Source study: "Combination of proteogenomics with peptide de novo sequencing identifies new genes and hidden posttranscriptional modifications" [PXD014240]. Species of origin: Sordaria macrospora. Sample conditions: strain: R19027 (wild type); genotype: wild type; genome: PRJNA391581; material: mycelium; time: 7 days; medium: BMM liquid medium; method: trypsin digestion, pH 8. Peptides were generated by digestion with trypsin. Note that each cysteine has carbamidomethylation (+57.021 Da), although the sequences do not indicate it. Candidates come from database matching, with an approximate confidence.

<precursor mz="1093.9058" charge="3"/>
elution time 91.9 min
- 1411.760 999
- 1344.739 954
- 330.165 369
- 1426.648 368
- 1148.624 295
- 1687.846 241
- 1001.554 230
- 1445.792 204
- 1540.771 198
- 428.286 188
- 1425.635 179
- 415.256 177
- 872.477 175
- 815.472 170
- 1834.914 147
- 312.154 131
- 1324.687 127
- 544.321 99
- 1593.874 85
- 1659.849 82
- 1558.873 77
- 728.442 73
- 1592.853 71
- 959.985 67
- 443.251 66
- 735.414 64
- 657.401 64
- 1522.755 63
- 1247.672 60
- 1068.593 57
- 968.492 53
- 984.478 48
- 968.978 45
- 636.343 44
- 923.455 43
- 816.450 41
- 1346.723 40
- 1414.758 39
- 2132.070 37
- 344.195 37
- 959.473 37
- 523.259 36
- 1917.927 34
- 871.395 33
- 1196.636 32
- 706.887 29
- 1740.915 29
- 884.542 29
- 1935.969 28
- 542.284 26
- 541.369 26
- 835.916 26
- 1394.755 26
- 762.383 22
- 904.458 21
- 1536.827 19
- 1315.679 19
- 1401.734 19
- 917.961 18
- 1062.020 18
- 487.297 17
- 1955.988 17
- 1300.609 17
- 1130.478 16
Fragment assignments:
| m/z | ion |
|---|---|
| 487.297 | y_4 |
| 544.321 | y_5 |
| 657.401 | y_6 |
| 728.442 | y_7 |
| 815.472 | y_8 |
| 1001.554 | y_9 |
| 1148.624 | y_10 |
| 1247.672 | y_11 |
| 1344.739 | y_12 |
| 1445.792 | y_13 |
| 1592.853 | y_14 |
| 1955.988 | y_17 |
| 523.259 | b_5 |
| 636.343 | b_6 |
| 735.414 | b_7 |
| 872.477 | b_8 |
| 542.284 | b_10 2+ |
| 1196.636 | b_11 |
| 1324.687 | b_12 |
| 1411.760 | b_13 |
| 1540.771 | b_14 |
| 1687.846 | b_15 |
| 1834.914 | b_16 |
| 917.961 | b_16 2+ |
| 1935.969 | b_17 |
| 968.492 | b_17 2+ |
| 2132.070 | b_19 |
| 1522.755 | b_14-H2O |
| 762.383 | b_14-NH3 2+ |
| 835.916 | b_15-NH3 2+ |
| 1917.927 | b_17-H2O |
| 959.473 | b_17-H2O 2+ |
| 959.985 | b_17-NH3 2+ |
| 1659.849 | a_15 |
| 344.195 | internal PVF |
Best match: TVANHIVHPNLQSEFFTPVFWSALGAQLR
How sure: 99%
Precursor error: -1.0 ppm
Intensity explained: 68%
Backbone bonds with an ion: 20 of 28
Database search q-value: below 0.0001
Taxon: Sordaria macrospora
Neutral mass: 3278.696 Da
Residues the ladder does not order: T1-H5, P9-N10, A26-R29